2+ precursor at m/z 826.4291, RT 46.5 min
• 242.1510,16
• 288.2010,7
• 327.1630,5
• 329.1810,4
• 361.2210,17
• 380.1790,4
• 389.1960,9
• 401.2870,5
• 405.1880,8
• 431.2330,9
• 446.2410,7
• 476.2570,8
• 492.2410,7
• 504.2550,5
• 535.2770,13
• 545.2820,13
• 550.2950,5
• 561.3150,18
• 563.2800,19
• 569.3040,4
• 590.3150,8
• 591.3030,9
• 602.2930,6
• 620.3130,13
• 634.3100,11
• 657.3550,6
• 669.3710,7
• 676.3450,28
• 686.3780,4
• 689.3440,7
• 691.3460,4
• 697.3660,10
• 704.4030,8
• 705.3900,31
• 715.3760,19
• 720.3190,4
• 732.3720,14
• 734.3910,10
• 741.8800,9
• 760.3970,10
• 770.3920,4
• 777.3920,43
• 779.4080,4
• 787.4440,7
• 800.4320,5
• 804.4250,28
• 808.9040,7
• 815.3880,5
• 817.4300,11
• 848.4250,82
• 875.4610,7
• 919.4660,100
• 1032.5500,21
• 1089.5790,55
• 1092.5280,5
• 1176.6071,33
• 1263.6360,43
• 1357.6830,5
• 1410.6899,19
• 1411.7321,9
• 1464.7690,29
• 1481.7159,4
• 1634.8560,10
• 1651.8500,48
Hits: {"GLAFSSGLAATDC(cam)ILR": "almost certain, 99%"}
PTMs: carbamidomethylation on C13; Mass error: +2.2 ppm; Share of listed intensity explained: 67%; Cleavages seen: 13 of 15; Neutral mass: 1650.844 Da
Marked peaks: y2+ = 288.20; y3+ = 401.29; y4+ = 561.32; y5+ = 676.35; y6+ = 777.39; y7+ = 848.43; y8+ = 919.47; y9+ = 1032.55; y10+ = 1089.58; y10++ = 545.28; y11+ = 1176.61; y12+ = 1263.64; y13+ = 1410.69; y14+ = 1481.72; b3+ = 242.15; b5+ = 476.26; b6+ = 563.28; b7+ = 620.31; b9+ = 804.43; b10+ = 875.46; y14-H2O++ = 732.37; b7-H2O+ = 602.29; b8-H2O+ = 715.38; prec-H2O++ = 817.43; prec+ = 1651.85; int(SGLA) = 329.18

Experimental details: Sample species: Flavobacterium johnsoniae. Protease: trypsin. The measurements were made on timsTOF Pro.